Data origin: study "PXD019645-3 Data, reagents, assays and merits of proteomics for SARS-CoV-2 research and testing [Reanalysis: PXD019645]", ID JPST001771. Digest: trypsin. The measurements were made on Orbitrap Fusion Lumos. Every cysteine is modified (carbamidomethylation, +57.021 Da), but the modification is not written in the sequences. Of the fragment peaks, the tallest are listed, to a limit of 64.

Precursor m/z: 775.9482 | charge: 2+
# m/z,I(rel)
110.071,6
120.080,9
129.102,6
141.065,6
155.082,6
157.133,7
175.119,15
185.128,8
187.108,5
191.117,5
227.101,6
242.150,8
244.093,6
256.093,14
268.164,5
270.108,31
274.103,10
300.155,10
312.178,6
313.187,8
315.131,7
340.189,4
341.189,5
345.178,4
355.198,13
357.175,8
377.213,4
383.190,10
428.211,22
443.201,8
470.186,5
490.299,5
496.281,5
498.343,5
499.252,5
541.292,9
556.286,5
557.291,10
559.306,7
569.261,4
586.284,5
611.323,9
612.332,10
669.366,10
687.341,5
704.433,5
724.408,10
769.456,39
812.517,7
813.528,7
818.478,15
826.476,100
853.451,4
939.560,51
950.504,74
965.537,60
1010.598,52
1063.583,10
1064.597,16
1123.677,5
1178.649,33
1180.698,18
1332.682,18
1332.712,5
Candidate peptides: {"ALDAGLALGPSSPLLR": "99%"}
PTMs: none; Monoisotopic mass: 1549.8828 Da; Precursor error: -0.6 ppm; Bonds covered: 10 of 15; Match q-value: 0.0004
Identified fragments: y8 826.48, y10 1010.60, y9 939.56, y7 769.46, b5 428.21, y12 1180.70, y1 175.12, int LGPS 355.20, b3 300.16, b7 612.33, b6 541.29, int AGL 242.15, b2 185.13, int AGLA 313.19, int LDAG 357.18, a2 157.13, int DAG 244.09, int LGP 268.16, y4 498.34, y11 1123.68